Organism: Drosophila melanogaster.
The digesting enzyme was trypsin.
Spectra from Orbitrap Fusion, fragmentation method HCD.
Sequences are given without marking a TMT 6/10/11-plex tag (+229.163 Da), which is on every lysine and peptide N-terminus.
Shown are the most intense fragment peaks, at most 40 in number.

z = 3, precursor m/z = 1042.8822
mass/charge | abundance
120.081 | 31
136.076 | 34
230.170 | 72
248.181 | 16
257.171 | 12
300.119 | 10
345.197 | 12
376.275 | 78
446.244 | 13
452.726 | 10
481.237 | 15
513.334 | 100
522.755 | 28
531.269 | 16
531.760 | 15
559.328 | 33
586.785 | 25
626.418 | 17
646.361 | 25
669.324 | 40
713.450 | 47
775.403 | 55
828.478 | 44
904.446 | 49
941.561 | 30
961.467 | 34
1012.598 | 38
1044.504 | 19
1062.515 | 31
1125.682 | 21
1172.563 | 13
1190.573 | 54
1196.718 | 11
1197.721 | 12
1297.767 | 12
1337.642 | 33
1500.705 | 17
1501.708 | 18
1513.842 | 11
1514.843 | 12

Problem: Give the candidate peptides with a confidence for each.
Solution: DTLSEEGTQFYISETALAIDSIHK
Confidence: firm

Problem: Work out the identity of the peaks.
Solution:
ion	m/z
y1	376.275
y2	513.334
y2^2	257.171
y3	626.418
y4	713.450
y5	828.478
y6	941.561
y7	1012.598
y8	1125.682
y9	1196.718
y10	1297.767
y12	1513.842
b1	345.197
b2	446.244
b3	559.328
b4	646.361
b5	775.403
b6	904.446
b7	961.467
b8	1062.515
b9	1190.573
b10	1337.642
b11	1500.705
b8-H2O	1044.504
b9-H2O	1172.563
Imm-F	120.081
Imm-Y	136.076
cleaved tag	230.170
y9 13C	1197.721
b11 13C	1501.708
y12 13C	1514.843

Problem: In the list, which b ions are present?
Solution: b1, b2, b3, b4, b5, b6, b7, b8, b9, b10 and b11.

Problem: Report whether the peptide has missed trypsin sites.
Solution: None present.

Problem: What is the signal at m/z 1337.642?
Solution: m/z 1337.642 represents b10, namely the first 10 residues (DTLSEEGTQF), charge 1+.

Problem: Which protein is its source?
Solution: Serine/threonine-protein kinase tricornered (trc, Q9NBK5), residues 186 to 209.